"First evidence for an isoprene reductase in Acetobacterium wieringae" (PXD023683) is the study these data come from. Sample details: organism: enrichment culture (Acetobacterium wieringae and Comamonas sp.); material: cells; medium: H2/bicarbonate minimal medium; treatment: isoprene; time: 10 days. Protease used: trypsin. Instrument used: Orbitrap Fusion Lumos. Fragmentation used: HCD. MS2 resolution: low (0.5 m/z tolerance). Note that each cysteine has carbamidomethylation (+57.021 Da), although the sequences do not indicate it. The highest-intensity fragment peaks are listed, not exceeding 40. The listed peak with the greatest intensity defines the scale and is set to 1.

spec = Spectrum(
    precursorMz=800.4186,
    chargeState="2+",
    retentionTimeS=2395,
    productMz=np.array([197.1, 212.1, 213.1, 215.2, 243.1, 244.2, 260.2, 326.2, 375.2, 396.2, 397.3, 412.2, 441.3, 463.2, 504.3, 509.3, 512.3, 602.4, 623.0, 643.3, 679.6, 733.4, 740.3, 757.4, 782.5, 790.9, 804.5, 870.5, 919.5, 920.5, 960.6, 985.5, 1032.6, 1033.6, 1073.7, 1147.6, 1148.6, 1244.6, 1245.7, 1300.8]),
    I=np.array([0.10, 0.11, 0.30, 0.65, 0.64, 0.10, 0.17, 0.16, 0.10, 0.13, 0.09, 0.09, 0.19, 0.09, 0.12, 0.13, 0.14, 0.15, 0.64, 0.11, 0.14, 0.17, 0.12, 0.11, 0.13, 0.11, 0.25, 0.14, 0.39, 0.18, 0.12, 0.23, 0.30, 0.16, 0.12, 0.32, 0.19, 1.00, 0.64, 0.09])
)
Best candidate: EILPDIDAMNIDLK, probability 0.99
Precursor error: +0.1 ppm; Cleavages seen: 10 of 13; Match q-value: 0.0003; Order not fixed by the main ion series: E1-I2, N10-I11, L13-K14
Fragment ions:
mz,ion
215.2,a2
243.1,b2
260.2,y2
375.2,y3
602.4,y5
623.0,y11^2
679.6,y12^2
733.4,y6
804.5,y7
919.5,y8
920.5,y8+i
1032.6,y9
1033.6,y9+i
1147.6,y10
1148.6,y10+i
1244.6,y11
1245.7,y11+i